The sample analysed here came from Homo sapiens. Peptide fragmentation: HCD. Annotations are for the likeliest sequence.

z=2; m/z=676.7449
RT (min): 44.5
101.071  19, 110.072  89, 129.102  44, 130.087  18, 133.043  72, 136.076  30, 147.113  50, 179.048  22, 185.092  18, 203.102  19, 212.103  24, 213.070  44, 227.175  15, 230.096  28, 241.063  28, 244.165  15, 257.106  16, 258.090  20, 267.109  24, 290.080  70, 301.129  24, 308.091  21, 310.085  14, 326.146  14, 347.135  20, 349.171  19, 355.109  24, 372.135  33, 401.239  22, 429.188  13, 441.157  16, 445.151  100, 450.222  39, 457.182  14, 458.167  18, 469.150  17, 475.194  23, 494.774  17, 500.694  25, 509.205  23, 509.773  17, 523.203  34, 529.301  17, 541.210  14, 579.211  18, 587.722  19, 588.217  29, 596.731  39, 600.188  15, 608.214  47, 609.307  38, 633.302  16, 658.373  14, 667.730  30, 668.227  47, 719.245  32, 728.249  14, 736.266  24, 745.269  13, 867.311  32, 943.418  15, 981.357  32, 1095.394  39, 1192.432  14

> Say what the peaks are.
y_1 +C(cam) at 179.048; y_2 +E at 308.091; y_3 +H at 445.151; y_4 +Y at 608.214; y_5 +Q at 736.266; y_6 +M at 867.311; y_7 +N at 981.357; y_8 +N at 1095.394; y_9 +P at 1192.432; y_9++ at 596.731; b_2 +C(cam)P at 258.090; b_3 +N at 372.135; b_6 +NMQ at 745.269; b_8++ +YH at 523.203; b_9++ +E at 587.722; y_2-H2O at 290.080; y_5-NH3 at 719.245; y_9-NH3++ at 588.217; b_3-NH3 at 355.109; b_4-NH3 at 469.150; b_5-NH3 at 600.188; b_6-NH3 at 728.249; b_9-NH3++ at 579.211; a_1 at 133.043; a_2 at 230.096; prec-H2O++ at 667.730; prec-NH3++ at 668.227; int. PN at 212.103; int. HE at 267.109; int. YH at 301.129; int. PNN at 326.146; int. QYH at 429.188; imm Q at 101.071; imm H at 110.072; imm Y at 136.076

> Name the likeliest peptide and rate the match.
C(cam)PNNMQYHEC(cam)
Confidence: 99%

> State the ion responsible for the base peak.
At m/z 445.151: y_3, corresponding to the last 3 residues (HEC), charge 1+.